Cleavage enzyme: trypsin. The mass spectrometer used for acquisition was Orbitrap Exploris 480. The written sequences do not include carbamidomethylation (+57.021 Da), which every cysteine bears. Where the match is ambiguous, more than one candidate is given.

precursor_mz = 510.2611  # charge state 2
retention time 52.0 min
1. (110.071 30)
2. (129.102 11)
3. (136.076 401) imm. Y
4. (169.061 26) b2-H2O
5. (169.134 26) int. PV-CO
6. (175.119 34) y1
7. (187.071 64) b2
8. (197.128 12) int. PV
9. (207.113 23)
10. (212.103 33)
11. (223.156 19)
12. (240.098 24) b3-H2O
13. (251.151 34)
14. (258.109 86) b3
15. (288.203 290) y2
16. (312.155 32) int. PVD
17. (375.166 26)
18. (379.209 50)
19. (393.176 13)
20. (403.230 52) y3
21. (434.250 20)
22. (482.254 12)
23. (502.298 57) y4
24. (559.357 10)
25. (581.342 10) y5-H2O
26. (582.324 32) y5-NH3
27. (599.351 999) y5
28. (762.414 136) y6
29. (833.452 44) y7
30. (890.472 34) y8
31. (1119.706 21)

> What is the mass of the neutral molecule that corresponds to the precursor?
1018.508 Da, where the mass equals 2 times (m/z − 1.00728).

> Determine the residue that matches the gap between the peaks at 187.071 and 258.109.
Spacing 71.038 -> alanine (A), residue mass 71.037.

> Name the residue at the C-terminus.
Arginine (R)

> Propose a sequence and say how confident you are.
1. EGAYPVDLR - 99%

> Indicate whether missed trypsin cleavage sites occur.
Missed sites: 0.

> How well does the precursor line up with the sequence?
Expected m/z 510.2615; deviation -0.7 ppm.

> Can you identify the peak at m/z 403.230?
The signal at m/z 403.230 is annotated y3: the last 3 residues (DLR), charge 1+.

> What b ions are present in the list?
b2 and b3.